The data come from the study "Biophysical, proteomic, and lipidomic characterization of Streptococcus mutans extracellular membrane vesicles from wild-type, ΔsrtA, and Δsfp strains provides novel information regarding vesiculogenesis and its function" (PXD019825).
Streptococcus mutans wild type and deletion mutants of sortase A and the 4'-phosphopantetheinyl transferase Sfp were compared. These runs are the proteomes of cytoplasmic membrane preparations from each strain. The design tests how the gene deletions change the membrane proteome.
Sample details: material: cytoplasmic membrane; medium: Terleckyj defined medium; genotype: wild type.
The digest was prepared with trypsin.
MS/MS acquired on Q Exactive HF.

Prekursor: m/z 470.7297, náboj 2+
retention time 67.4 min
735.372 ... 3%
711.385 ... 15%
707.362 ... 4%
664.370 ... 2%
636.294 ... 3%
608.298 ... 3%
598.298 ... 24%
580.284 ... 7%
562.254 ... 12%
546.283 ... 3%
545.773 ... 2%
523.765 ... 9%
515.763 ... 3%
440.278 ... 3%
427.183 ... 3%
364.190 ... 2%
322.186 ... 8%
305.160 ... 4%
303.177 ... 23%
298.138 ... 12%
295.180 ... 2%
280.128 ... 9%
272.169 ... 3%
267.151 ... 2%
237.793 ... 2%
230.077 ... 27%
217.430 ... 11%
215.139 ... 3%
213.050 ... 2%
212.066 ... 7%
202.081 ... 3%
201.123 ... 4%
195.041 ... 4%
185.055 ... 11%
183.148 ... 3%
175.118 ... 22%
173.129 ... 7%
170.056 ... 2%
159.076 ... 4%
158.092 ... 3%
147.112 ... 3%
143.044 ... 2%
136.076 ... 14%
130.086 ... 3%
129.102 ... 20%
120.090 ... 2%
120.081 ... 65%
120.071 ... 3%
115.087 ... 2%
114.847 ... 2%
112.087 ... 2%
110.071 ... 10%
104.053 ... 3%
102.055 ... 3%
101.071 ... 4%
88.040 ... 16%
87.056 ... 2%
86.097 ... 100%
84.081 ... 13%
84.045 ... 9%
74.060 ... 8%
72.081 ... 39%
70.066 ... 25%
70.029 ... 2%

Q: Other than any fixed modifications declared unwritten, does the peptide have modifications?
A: No.

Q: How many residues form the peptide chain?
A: The peptide is 7 residues long.

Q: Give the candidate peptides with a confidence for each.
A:
1) DNLEFFR (0.98)

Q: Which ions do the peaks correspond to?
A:
175.118  y(1)
322.186  y(2)
598.298  y(4)
711.385  y(5)
230.077  b(2)
158.092  y(1)-NH3
305.160  y(2)-NH3
580.284  y(4)-H2O
212.066  b(2)-H2O
213.050  b(2)-NH3
88.040  a(1)
202.081  a(2)
84.045  imm E-H2O
86.097  imm L/I
87.056  imm N
102.055  imm E
112.087  imm R-NH3
120.081  imm F

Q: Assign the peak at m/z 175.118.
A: Assignment for m/z 175.118: y(1), i.e. the last residue (R), charge 1+.

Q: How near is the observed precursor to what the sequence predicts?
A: Calc. m/z 470.7298, error -0.2 ppm.

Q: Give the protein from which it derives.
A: ABC transporter, permease protein (SMU_2160, Q8DRQ9), residues 492 to 498.

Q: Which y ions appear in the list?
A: y1, y2, y4 and y5.